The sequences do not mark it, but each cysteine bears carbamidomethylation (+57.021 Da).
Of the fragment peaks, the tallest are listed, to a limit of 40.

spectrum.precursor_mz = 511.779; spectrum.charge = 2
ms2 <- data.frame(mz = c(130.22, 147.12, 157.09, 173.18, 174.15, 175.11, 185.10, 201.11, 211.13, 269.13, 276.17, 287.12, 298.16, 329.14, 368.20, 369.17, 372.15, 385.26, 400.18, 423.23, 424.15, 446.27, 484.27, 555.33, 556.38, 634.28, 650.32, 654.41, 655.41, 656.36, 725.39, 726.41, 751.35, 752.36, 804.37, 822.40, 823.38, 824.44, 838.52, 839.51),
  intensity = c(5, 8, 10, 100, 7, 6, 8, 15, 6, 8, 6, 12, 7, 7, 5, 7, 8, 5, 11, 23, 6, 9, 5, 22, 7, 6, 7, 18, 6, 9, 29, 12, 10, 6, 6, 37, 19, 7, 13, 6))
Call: SIATNIFEK (99%)
Modified residues: none; Calculated mass: 1021.5444 Da; Matched intensity: 50%; Bonds covered: 7 of 8; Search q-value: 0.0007; Source protein: SnoaL-like domain-containing protein (Tery_1825, Q114J2); Position in protein: 104-112; Organism: Trichodesmium erythraeum
Peak annotations: 173.18 a2+, 822.40 y7+, 423.23 y3+, 823.38 y7+ iso1, 201.11 b2+, 751.35 y6+, 269.13 y4++, 147.12 y1+, 650.32 y5+, 424.15 y3+ iso1, 276.17 y2+, 752.36 y6+ iso1, 804.37 y7-H2O+

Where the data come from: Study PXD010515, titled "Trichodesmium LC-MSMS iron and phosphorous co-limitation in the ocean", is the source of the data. Species of origin: Trichodesmium erythraeum IMS101. Recorded for this sample: strain: IMS101. Proteins were cut into peptides with trypsin. Analysis was carried out on Orbitrap Fusion. Fragment masses are of low resolution, good to about 0.5 m/z.